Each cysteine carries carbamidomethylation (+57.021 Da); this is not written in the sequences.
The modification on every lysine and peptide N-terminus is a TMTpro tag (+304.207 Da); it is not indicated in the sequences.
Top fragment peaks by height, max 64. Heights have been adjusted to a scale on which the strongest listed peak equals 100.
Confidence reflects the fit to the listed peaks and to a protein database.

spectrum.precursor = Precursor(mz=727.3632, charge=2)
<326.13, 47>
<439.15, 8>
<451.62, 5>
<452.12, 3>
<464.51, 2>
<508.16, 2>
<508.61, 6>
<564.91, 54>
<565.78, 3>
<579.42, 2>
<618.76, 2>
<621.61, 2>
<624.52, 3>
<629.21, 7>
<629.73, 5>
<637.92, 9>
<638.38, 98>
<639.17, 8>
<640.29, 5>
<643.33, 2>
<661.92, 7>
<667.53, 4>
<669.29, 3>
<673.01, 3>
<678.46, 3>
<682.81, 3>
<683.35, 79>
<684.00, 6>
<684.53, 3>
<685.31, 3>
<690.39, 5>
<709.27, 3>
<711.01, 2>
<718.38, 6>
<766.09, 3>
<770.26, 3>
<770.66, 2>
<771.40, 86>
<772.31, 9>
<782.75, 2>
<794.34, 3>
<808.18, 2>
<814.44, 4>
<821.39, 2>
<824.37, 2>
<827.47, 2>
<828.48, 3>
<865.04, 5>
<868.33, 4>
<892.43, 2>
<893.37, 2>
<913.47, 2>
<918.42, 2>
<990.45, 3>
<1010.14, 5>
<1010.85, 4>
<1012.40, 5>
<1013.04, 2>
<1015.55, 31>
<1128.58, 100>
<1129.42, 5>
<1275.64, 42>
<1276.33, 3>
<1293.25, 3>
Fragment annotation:
1128.58 → b7
771.40 → b4
683.35 → y5
326.13 → y2
1275.64 → b8
1015.55 → b6
772.31 → b4 isotope
439.15 → y3
718.38 → precursor-H2O^2
1129.42 → b7 isotope
814.44 → y6
Potential peptides:
  FSTMPFLFC (99%)
Chemical formula: C63[13C]7H101N11[15N]2O16S2
Monoisotopic mass: 1452.7106 Da
Error: +0.8 ppm
Share of listed intensity explained: 56%
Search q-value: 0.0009
Observed mass: 1452.712 Da
Specificity: one end was not made by the enzyme
Order taken from the database: F1-T3, P5-F6

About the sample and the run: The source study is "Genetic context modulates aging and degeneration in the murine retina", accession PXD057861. Organism: Mus musculus. Recorded for this sample: material: retina; mixed conditions: nine mouse strains at 4, 12 and 18 months, both sexes, plus pooled carrier channel. Digested with trypsin. The spectra come from Orbitrap Eclipse, and fragmentation was by CID. Expect fragment mass errors of up to 0.5 m/z.